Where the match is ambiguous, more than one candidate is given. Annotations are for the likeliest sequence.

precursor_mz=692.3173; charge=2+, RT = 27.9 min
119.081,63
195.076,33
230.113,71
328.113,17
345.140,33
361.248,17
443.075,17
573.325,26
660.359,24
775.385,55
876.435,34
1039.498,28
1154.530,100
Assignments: 361.248 y3 +TLK; 573.325 y5 +PD; 660.359 y6 +S; 775.385 y7 +D; 876.435 y8 +T; 1039.498 y9 +Y; 1154.530 y10 +D; 230.113 b2 +TQ; 345.140 b3 +D; 328.113 b3-NH3
Assignment: TQDYTDSPDTLK
Posterior probability: 99%
PTMs: none
Formula: C58H90N14O25
Monoisotopic mass: 1382.6202 Da
Mass error: -0.1 ppm
Matched intensity: 78%
Bond coverage: 7 of 11
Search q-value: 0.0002
Protein's organism: Canis lupus
Order not shown by the fragments: T1-Q2, P8-D9, T10-K12

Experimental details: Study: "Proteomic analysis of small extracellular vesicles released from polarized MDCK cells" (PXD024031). Organism of origin: Canis lupus familiaris. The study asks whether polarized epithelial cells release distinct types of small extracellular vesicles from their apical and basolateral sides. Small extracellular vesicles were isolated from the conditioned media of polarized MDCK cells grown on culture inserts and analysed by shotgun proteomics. Recorded for this sample: strain: MDCK; material: small extracellular vesicles (100,000 g pellet) from conditioned medium; medium: culture medium without fetal bovine serum. Protease: trypsin. Acquisition was done on Q Exactive.